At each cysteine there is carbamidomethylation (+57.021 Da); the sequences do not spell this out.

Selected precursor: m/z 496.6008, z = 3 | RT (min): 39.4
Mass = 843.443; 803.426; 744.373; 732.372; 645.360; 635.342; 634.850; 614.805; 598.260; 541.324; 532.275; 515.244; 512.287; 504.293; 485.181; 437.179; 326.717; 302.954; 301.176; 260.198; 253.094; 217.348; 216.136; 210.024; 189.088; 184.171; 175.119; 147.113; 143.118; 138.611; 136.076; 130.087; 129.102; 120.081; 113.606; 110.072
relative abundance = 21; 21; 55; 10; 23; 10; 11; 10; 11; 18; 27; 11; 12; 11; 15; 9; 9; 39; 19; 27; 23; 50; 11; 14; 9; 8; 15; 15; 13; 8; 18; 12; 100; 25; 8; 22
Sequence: KTSSQLVTMHDLK
Posterior probability: 0.99
Modifications: none; Mass error: -0.5 ppm; Intensity explained: 48%; Backbone bonds with an ion: 6 of 12; Species: Homo sapiens; Observed mass: 1486.781 Da; Residues whose order the peaks leave open: K1-Q5, T8-M9, H10-D11
Peaks accounted for:
m/z 147.113: y1+
m/z 260.198: y2+
m/z 512.287: y4+
m/z 744.373: y6+
m/z 843.443: y7+
m/z 532.275: b5+
m/z 645.360: b6+
m/z 614.805: b11++
m/z 129.102: y1-H2O+
m/z 130.087: y1-NH3+
m/z 515.244: b5-NH3+
m/z 485.181: internal TMHD
m/z 110.072: immonium H

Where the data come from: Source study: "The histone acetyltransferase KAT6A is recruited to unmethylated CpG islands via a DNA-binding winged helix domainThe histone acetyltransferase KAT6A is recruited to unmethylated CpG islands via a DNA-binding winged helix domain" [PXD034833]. Source species: Homo sapiens. The sample: strain: HEK293; material: cells; extract: FLAG immunoprecipitation. Protease: trypsin. Which instrument and fragmentation? Q Exactive HF and HCD.